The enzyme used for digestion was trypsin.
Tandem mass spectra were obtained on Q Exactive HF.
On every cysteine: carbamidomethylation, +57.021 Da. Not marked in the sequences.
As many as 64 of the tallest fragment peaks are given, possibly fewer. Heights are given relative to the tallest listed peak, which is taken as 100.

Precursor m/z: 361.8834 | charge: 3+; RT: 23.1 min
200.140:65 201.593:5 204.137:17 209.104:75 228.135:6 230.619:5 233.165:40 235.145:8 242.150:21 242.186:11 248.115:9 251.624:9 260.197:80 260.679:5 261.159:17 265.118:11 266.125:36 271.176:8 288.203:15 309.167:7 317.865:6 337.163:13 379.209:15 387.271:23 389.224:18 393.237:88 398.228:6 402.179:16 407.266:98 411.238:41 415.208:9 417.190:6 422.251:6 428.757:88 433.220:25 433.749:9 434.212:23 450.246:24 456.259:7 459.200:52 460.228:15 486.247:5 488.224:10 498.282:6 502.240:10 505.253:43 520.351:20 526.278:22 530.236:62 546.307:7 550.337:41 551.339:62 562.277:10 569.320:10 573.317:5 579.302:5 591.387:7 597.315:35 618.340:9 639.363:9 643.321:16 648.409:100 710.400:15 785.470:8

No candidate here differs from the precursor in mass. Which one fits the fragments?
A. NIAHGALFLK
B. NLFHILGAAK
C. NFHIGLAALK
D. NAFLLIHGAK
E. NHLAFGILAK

A - NIAHGALFLK. The b and y ion matches total 11 for A, 4 for B, 1 for C, 1 for D and 2 for E.

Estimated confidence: secure, 99%
Matched peaks: 200.140 (a2), 204.137 (y3^2), 228.135 (b2), 242.150 (int. GAL), 242.186 (y2-H2O), 260.197 (y2), 260.679 (y4^2), 266.125 (int. AHG), 271.176 (a3), 337.163 (int. AHGA), 379.209 (int. IAHG), 393.237 (y7^2), 407.266 (y3), 428.757 (y8^2), 520.351 (y4), 591.387 (y5), 648.409 (y6), 785.470 (y7)